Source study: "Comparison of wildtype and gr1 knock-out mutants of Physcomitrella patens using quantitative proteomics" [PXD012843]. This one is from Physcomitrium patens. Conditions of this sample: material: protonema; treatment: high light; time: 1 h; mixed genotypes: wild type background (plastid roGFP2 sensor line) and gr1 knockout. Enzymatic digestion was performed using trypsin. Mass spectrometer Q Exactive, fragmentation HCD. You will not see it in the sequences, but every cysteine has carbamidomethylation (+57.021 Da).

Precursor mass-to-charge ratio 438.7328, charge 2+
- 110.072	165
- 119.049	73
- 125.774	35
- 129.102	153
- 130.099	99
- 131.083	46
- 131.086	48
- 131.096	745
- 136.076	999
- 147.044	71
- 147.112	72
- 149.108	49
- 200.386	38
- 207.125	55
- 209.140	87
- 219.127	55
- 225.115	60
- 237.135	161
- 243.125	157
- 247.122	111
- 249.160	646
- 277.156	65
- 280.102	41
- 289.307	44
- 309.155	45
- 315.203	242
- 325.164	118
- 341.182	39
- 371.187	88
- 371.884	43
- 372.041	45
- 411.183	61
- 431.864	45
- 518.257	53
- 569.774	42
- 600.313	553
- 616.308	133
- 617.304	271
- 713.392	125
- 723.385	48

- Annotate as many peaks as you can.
  147.112 y1 +K
315.203 y3 +PA
600.313 y6 +GNN
713.392 y7 +I
277.156 b2 +YI
129.102 y1-H2O
249.160 a2
136.076 imm Y

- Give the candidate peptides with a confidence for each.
  YIGNNPAK
Certainty: good
Other possibilities: nothing close

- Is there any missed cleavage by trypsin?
  Zero missed sites.

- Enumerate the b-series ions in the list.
  b2.